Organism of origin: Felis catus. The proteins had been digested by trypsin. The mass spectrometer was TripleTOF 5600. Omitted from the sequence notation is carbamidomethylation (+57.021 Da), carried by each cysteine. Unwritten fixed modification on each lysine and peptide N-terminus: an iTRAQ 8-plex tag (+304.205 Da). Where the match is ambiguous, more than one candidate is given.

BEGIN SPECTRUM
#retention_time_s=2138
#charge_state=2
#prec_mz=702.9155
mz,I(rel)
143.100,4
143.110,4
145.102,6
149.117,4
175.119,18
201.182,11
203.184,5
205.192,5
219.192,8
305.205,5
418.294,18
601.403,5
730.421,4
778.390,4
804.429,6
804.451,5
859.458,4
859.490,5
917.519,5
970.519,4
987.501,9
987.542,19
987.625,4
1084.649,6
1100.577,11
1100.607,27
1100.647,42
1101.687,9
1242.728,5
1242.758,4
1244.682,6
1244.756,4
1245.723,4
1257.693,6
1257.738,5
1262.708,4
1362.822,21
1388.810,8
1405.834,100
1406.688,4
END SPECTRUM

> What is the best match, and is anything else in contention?
IQEELVTLR, firm

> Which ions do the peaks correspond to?
y1: 175.119
y5: 601.403
y7: 859.490
y8: 987.542
b1: 418.294
b4: 804.451
b5: 917.519
y8-NH3: 970.519
b7-NH3: 1100.607

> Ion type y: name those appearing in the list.
y1, y5, y7 and y8.

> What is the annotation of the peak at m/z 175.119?
m/z 175.119 corresponds to y1, i.e. the last residue (R), charge 1+.

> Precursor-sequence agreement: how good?
Calculated m/z: 702.9218; error: -9.0 ppm.